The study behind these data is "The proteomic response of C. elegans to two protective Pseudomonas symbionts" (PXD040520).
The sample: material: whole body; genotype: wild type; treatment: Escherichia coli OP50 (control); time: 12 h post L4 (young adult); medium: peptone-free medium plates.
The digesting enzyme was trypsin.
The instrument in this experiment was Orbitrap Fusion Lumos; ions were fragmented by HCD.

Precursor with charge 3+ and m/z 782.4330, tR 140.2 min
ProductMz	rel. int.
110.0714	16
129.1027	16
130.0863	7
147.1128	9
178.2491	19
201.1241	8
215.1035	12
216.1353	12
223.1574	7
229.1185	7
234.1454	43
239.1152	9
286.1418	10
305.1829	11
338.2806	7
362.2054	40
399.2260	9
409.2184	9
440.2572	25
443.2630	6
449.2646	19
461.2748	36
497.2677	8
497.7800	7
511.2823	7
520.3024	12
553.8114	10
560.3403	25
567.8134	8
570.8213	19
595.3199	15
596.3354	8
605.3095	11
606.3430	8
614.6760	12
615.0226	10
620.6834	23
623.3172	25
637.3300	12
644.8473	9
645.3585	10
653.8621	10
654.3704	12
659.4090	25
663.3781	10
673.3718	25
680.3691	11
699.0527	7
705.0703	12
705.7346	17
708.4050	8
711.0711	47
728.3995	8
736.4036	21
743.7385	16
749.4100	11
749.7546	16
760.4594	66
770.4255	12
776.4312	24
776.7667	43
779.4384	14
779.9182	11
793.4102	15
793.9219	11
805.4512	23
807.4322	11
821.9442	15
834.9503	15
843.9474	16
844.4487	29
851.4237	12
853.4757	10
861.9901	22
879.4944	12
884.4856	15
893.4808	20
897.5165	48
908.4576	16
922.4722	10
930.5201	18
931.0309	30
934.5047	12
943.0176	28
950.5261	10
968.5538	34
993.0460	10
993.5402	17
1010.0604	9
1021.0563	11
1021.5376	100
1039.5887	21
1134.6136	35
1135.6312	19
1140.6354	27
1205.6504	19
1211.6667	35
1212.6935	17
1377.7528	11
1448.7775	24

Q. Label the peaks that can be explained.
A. y1 (147.1128); y2 (234.1454); y3 (305.1829); y4 (362.2054); y5 (461.2748); y6 (560.3403); y7 (659.4090); y8 (760.4594); y9 (897.5165); y9^2+ (449.2646); y10 (968.5538); y11 (1039.5887); y11^2+ (520.3024); y12 (1140.6354); y12^2+ (570.8213); y13 (1211.6667); y13^2+ (606.3430); y17^2+ (805.4512); y18^2+ (861.9901); y19^2+ (930.5201); y21^3+ (673.3718); y22^3+ (711.0711); y23^3+ (749.4100); b2 (215.1035); b6 (623.3172); b7 (736.4036); b8 (851.4237); b9 (908.4576); b10 (1021.5376); b11 (1134.6136); b11^2+ (567.8134); b12 (1205.6504); b13^2+ (653.8621); b14 (1377.7528); b15 (1448.7775); b16^2+ (793.4102); b17^2+ (843.9474); b18^2+ (893.4808); b19^2+ (943.0176); b21^2+ (1021.0563); y1-H2O (129.1027); y1-NH3 (130.0863); y2-H2O (216.1353); y5-H2O (443.2630); y9-H2O (879.4944); y9-H2O^2+ (440.2572); y10-H2O (950.5261); y14-NH3^2+ (654.3704); y18-NH3^2+ (853.4757); b6-H2O (605.3095); b13-H2O^2+ (644.8473); b14-H2O^2+ (680.3691); b17-H2O^2+ (834.9503); b18-H2O^2+ (884.4856); a6 (595.3199); a7 (708.4050); a10 (993.5402); p-H2O^3+ (776.4312); p-NH3^3+ (776.7667); int. TV (201.1241); int. DL (229.1185); int. TH (239.1152); int. DLG (286.1418); int. IDGL (399.2260); int. LGTH (409.2184); Imm-H (110.0714); b17^2+ 13C (844.4487)

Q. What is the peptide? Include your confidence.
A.
#1 VDLGTHIDGLIATAAHTVVVGASK - 99%